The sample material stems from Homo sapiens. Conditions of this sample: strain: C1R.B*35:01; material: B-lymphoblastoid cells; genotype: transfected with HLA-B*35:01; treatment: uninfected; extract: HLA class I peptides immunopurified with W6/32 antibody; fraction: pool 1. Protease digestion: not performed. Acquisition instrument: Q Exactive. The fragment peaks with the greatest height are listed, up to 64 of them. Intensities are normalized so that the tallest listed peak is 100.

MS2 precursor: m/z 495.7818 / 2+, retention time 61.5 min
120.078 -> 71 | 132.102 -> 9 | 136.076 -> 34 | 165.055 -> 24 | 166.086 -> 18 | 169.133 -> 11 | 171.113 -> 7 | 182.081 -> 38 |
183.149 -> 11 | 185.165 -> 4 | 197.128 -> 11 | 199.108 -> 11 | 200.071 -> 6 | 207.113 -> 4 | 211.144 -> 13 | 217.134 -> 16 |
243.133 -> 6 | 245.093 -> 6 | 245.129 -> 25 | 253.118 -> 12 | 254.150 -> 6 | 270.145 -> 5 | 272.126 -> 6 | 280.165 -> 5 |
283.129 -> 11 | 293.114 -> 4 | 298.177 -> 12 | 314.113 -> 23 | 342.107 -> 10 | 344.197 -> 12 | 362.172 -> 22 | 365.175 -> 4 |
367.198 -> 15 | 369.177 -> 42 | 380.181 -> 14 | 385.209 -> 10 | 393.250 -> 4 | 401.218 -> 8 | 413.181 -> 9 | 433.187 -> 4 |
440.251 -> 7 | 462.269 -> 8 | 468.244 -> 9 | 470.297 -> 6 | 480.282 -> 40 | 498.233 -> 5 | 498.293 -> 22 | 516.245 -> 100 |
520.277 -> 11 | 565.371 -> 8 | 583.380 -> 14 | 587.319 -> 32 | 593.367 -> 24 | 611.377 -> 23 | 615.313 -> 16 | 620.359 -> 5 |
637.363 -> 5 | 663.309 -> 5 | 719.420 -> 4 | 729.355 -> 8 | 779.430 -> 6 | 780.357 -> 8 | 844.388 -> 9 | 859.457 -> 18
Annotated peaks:
- Y immonium, 136.076
- y(1), 182.081
- a(2), 183.149
- b(2), 211.144
- int PLS-18, 280.165
- y(2), 283.129
- int PLS, 298.177
- y(3)-18, 362.172
- y(3), 380.181
- int PLSS, 385.209
- b(4)-18, 393.250
- a(5), 470.297
- b(5)-18, 480.282
- b(5), 498.293
- a(6), 583.380
- b(6)-18, 593.367
- b(6), 611.377
- y(8)-18, 859.457
Best match: IPLSSIPTY
Conf.: 0.95
Could also be: n/a
PTMs: none
Molecular formula: C47H75N9O14
Precursor mass error: +5.7 ppm
Intensity explained: 34%
Organism: Homo sapiens